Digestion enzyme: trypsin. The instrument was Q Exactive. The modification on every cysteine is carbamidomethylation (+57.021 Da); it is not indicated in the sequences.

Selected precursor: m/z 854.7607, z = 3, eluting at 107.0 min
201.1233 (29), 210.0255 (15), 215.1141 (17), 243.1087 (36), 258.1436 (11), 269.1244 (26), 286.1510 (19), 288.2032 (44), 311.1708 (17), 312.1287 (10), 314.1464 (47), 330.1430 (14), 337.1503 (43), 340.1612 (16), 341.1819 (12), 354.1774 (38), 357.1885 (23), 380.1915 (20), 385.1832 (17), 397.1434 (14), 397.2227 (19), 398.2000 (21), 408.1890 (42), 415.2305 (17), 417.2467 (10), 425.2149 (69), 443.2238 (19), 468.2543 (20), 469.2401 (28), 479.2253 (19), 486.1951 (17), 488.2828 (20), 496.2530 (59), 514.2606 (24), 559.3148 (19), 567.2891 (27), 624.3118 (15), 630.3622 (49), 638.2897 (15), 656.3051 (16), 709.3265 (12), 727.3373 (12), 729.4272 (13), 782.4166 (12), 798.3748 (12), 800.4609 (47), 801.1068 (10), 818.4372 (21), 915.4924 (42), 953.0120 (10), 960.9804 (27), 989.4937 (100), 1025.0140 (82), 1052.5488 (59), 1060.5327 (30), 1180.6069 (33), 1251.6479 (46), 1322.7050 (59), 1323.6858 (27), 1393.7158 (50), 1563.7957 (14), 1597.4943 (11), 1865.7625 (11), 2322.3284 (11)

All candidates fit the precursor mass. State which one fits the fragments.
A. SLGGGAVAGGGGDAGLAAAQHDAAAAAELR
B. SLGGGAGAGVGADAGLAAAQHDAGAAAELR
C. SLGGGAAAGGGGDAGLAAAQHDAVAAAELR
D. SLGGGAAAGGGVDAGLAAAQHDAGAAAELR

Result: C, SLGGGAAAGGGGDAGLAAAQHDAVAAAELR.

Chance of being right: 0.99
Annotation:
ion	m/z
b2	201.12
int GGGA	243.11
b3	258.14
y2	288.20
b5-H2O	354.18
a6	415.23
y3	417.25
b6-H2O	425.21
b6	443.22
y4	488.28
b7-H2O	496.25
b7	514.26
y5	559.31
b8-H2O	567.29
b9-H2O	624.31
y6	630.36
y7	729.43
y16²⁺	782.42
y8	800.46
y9	915.49
y21²⁺	960.98
y22²⁺	989.49
y23²⁺	1025.01
y10	1052.55
y24²⁺	1060.53
y11	1180.61
y12	1251.65
y14	1393.72